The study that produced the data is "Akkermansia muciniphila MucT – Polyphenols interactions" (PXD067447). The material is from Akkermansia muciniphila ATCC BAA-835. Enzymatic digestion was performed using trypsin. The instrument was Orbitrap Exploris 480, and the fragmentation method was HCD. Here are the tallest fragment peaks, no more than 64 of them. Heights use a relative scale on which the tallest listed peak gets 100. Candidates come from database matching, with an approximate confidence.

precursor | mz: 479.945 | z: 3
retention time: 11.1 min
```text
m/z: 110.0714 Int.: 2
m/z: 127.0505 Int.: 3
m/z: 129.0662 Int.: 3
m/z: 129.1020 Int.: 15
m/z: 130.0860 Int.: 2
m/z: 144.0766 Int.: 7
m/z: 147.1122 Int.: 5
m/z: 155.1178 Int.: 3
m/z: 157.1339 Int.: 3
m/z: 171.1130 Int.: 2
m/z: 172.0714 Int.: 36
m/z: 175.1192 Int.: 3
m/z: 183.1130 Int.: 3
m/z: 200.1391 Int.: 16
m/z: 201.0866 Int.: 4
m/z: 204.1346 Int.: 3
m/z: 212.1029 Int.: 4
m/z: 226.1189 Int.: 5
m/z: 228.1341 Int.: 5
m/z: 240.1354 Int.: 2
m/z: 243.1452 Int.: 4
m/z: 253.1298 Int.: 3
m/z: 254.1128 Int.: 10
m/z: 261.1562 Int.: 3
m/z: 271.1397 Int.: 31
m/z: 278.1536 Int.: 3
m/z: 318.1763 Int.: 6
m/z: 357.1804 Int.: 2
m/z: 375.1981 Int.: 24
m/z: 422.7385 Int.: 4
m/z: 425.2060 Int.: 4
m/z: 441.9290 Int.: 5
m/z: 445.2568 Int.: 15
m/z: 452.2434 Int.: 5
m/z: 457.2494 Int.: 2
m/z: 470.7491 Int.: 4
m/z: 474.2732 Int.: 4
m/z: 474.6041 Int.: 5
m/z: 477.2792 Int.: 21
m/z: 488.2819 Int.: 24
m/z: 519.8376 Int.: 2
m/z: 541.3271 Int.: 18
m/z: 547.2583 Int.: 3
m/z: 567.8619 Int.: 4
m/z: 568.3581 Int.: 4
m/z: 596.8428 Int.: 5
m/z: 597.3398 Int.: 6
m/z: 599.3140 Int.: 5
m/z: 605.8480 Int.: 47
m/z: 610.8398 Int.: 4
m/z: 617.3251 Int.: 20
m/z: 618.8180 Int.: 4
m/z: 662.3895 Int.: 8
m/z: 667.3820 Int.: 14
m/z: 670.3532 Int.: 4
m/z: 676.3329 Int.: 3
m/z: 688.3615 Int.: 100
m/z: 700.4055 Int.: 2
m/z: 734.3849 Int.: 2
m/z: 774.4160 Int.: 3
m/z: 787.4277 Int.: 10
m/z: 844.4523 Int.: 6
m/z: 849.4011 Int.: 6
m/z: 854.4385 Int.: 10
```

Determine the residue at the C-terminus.
R, arginine.

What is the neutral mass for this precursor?
1436.813 Da, the result of (m/z minus 1.00728) times 3.

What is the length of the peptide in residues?
12 residues long.

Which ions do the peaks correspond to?
y1 175.12 | y8++ 477.28 | y9++ 541.33 | y10++ 605.85 | y11++ 662.39 | y11+++ 441.93 | b2 228.13 | b3 357.18 | y10-H2O++ 596.84 | y10-NH3++ 597.34 | a2 200.14 | precursor-NH3+++ 474.27 | precursor-NH3+++ M+1 474.60

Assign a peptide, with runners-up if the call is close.
1. NLEKPRETVVPR, probability 99%